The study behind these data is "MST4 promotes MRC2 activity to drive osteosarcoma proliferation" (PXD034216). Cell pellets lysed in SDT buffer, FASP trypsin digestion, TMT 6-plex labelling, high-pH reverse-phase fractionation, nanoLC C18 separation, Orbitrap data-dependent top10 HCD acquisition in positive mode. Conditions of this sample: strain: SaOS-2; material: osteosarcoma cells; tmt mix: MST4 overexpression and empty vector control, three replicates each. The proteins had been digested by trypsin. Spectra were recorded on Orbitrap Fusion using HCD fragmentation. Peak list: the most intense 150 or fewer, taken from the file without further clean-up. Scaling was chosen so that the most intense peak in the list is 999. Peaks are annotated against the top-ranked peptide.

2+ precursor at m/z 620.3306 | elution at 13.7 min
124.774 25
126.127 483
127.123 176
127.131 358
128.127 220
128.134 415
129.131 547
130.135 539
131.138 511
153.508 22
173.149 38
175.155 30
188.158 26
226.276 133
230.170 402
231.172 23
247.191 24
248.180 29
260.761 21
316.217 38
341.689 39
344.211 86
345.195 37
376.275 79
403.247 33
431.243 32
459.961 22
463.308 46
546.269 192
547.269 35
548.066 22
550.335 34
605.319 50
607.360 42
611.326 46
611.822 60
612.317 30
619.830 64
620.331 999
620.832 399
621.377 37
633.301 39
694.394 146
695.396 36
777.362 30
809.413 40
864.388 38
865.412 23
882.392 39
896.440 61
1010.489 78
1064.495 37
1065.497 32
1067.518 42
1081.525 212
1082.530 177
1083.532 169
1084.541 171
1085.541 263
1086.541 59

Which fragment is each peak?
- 376.275: y1 +K[TMT6plex]
- 463.308: y2 +S
- 550.335: y3 +S
- 607.360: y4 +G
- 694.394: y5 +S
- 809.413: y6 +D
- 896.440: y7 +S
- 344.211: b1 +[TMT6plex]-N
- 431.243: b2 +S
- 546.269: b3 +D
- 633.301: b4 +S
- 777.362: b6 +GS
- 864.388: b7 +S
- 316.217: a1
- 403.247: a2
- 611.326: precursor-H2O²⁺
- 611.822: precursor-NH3²⁺
- 620.331: precursor²⁺
- 230.170: tag ion
- 126.127: reporter ion
- 127.123: reporter ion
- 127.131: reporter ion
- 128.127: reporter ion
- 128.134: reporter ion
- 129.131: reporter ion
- 130.135: reporter ion
- 131.138: reporter ion
- 231.172: tag ion iso1
- 547.269: b3 iso1
- 620.832: precursor²⁺ iso1
- 695.396: y5 iso1

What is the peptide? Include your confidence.
[TMT6plex]-NSDSGSSK[TMT6plex] (near certain, 99%)

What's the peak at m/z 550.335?
The peak at m/z 550.335 is the ion y3, which here means the last 3 residues (SSK), charge 1+.